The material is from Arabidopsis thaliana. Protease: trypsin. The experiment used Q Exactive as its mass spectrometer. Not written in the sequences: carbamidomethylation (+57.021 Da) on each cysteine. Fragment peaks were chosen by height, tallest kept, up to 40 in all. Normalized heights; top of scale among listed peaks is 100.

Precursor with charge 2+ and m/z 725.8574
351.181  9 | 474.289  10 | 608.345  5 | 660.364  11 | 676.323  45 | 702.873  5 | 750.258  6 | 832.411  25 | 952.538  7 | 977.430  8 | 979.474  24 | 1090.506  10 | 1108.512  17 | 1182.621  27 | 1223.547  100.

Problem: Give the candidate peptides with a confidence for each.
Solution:
#1 VKDEFGDGELVDK, 0.99

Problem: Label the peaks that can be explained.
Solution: 1223.547 is y11+, 676.323 is b6+, 832.411 is y8+, 979.474 is y9+, 1108.512 is y10+, 660.364 is y6+, 1090.506 is b10+, 474.289 is y4+, 977.430 is b9+

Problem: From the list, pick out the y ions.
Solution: y4, y6, y8, y9, y10 and y11.